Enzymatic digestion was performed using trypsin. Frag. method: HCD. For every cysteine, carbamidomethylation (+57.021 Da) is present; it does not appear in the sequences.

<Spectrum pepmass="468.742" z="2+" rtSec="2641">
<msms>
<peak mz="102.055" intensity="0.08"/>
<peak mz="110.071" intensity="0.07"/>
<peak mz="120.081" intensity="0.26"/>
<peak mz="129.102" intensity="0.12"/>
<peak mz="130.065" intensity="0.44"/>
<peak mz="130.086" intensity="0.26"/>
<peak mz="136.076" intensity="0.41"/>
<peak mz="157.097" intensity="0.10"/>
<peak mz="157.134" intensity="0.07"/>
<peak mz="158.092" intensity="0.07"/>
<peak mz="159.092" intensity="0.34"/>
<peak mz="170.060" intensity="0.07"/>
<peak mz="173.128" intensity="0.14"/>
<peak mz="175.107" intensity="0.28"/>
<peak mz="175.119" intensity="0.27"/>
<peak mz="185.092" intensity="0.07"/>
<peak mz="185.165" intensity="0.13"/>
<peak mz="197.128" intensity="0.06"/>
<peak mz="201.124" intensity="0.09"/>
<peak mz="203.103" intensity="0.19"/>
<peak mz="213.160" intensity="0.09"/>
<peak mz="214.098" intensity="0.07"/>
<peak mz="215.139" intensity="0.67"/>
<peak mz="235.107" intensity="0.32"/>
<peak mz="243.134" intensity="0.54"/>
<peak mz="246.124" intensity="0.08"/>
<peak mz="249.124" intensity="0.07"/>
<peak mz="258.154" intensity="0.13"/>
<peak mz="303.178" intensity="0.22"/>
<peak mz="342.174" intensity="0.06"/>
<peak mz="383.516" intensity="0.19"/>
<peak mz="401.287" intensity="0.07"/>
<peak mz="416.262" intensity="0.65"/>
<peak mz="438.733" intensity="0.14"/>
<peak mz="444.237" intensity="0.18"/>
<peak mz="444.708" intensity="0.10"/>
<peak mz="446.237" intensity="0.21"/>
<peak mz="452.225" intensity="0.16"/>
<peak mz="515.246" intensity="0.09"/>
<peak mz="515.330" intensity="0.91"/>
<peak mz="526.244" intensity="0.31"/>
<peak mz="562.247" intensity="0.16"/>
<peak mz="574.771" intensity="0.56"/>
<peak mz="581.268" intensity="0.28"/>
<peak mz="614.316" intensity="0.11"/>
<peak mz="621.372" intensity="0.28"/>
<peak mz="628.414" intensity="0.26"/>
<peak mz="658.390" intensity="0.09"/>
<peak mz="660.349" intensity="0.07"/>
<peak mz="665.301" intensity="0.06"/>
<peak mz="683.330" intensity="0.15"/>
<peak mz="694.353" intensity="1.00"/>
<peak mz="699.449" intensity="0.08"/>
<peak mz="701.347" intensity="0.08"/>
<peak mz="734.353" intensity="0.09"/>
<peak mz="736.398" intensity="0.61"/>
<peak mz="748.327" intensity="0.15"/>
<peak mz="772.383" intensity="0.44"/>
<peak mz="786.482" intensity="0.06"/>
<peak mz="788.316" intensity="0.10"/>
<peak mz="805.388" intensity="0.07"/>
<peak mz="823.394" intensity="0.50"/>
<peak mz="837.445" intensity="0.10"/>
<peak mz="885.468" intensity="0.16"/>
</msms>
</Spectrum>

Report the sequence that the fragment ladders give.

Precursor: m/z 468.742; charge: 2+; neutral mass: 935.469 Da.

y series from the C-terminal end, starting value H2O + H+ (19.018):
y1 175.119: +156.101 = R
y3 452.225: +277.106 = a mass that would fit N + Y
y4 581.268: +129.043 = E
y5 694.353: +113.085 = L/I
y6 823.394: +129.041 = E
From the final y ion to the full peptide (MH+): 113.08 = L/I

Result: LELE(277.106 Da)R, incomplete where a mass is shown. Leu and Ile weigh the same, so both are written L.

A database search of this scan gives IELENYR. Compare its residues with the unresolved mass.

The gap of 277.106 is NY, calculated 277.106.
Whole peptide: calculated 935.471 Da, measured 935.469.

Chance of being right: 99%
Peaks accounted for: y1 +R 175.119 | y3 +NY 452.225 | y4 +E 581.268 | y5 +L 694.353 | y6 +E 823.394 | b2 +IE 243.134 | y1-NH3 158.092 | y6-H2O 805.388 | a2 215.139 | immonium E 102.055 | immonium Y 136.076
Likely co-fragmented peptide: KQEEVSAIVIQR (3+), giving y2 303.178 | y3 416.262 | b4 515.246 | y4 515.330 | b5 614.316 | y5 628.414 | y6 699.449 | b6 701.347 | b7 772.383 | y7 786.482 | b8 885.468